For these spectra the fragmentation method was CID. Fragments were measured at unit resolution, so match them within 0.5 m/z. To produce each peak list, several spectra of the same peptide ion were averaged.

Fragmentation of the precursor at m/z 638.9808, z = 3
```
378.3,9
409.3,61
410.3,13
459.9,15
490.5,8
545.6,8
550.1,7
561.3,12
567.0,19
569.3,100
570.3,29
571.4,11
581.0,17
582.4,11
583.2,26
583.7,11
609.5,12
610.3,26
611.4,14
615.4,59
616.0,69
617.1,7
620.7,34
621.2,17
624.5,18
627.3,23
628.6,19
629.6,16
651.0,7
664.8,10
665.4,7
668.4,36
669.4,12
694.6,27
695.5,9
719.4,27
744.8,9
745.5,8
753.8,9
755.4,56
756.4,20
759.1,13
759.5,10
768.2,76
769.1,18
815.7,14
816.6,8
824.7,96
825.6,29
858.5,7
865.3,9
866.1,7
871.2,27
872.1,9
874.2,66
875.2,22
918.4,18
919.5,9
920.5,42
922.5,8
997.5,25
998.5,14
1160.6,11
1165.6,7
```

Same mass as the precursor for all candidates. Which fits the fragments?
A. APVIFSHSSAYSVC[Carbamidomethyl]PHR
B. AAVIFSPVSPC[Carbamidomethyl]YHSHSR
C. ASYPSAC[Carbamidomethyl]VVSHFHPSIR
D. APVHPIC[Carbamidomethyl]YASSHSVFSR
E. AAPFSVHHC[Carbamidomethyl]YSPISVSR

Selected: A, APVIFSHSSAYSVC[Carbamidomethyl]PHR. Matched b and y ions stand at 21 for A, 5 for B, 7 for C, 11 for D and 5 for E.

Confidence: secure
Assignments: y3 (409.3), y4 (569.3), y5 (668.4), y6 (755.4), y6^2 (378.3), y7 (918.4), y7^2 (459.9), y10^2 (582.4), y11^2 (651.0), y12^2 (694.6), y13^2 (768.2), y14^2 (824.7), y14^3 (550.1), y15^2 (874.2), y16^2 (922.5), b6 (615.4), b10 (997.5), b11 (1160.6), b11^2 (581.0), b12^2 (624.5), b14^2 (753.8), b16^2 (871.2), b10-18^2 (490.5), y3+i (410.3), y4+i (570.3), y5+i (669.4), y6+i (756.4), y7+i (919.5), b10+i (998.5)